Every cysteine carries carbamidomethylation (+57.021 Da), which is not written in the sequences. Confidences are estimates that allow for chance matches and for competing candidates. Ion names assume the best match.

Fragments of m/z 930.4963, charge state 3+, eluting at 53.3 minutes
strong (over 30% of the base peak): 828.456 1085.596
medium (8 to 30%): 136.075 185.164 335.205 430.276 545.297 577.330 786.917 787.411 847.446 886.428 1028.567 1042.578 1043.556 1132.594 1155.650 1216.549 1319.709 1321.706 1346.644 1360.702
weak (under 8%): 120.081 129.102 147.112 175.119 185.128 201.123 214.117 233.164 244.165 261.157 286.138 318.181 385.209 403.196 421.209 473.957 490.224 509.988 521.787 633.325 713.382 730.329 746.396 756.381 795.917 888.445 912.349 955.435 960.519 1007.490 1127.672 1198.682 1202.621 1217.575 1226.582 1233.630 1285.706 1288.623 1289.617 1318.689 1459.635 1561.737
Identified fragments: y1 +R (175.119); y4 +LAA (430.276); y5 +D (545.297); y8 +PSV (828.456); y10 +TV (1028.567); y11 +G (1085.596); y12 +I (1198.682); y13 +S (1285.706); b9 (1042.578); b9²⁺ (521.787); b10 +I (1155.650); b14²⁺ (795.917); b14-H2O²⁺ (786.917); b14-NH3²⁺ (787.411); int. LA (185.128); int. SI (201.123); int. NV (214.117); int. TVPS (385.209); immonium Y (136.075)
Ranked matches: {"YGIRPENVIIYGQSIGTVPSVDLAAR picked at isotope +1": 0.45, "YGIRPENVIIYGQ(+0.98)SIGTVPSVDLAAR": 0.40}
Deamidation and a 13C precursor both add about 1 Da.
Observed mass: 2788.467 Da (M+1 peak)

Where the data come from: organism=Homo sapiens. The proteins underwent trypsin digestion. Frag. method: HCD.